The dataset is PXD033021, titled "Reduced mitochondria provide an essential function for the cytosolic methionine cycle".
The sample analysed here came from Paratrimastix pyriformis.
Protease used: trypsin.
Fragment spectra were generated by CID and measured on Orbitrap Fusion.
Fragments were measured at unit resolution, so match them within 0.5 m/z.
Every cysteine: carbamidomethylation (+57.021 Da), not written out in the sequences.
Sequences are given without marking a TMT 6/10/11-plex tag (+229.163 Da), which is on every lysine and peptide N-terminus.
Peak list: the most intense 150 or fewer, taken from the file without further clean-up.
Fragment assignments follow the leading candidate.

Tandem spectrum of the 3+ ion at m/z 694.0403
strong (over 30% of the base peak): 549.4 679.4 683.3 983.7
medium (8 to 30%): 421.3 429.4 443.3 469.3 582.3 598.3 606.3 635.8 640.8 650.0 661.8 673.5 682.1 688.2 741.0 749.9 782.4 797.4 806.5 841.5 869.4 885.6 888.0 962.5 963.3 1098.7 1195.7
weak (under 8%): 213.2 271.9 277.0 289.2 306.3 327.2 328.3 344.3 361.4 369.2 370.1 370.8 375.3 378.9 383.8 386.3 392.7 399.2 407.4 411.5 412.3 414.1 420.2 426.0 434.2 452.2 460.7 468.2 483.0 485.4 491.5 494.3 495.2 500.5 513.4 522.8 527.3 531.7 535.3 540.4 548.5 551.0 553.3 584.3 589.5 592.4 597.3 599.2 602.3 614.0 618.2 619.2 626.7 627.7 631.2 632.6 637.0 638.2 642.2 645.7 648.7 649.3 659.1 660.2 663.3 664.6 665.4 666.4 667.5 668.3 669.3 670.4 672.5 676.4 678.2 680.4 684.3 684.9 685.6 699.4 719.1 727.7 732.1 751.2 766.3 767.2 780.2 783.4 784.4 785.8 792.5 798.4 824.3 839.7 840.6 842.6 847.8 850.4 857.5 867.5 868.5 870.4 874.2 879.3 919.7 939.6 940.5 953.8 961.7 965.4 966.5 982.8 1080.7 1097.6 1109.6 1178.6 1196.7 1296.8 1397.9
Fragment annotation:
306.3 → y2
469.3 → y3
582.3 → y4
683.3 → y5
782.4 → y6
869.4 → y7
983.7 → y8
1098.7 → y9
1195.7 → y10
598.3 → y10++
1296.8 → y11
386.3 → b1
784.4 → b5
885.6 → b6
443.3 → b6++
1097.6 → b8
549.4 → b8++
606.3 → b9++
650.0 → b10++
749.9 → b12++
806.5 → b13++
888.0 → b14++
741.0 → b12-H2O++
797.4 → b13-H2O++
640.8 → b10-H2O++ or y11-NH3++
688.2 → precursor-H2O+++
684.3 → y5 isotope
783.4 → y6 isotope
870.4 → y7 isotope
1196.7 → y10 isotope
Shortlist:
  RPSLTTPDNSVTLYMR [0.99]
Formula: C87[13C]4H151N24[15N]O28S | Mass error: +0.2 ppm | Share of listed intensity explained: 54% | Protein: NEDD8-activating enzyme E1 catalytic subunit (PAPYR_10570, A0ABQ8U9H5) | Measured neutral mass: 2079.099 Da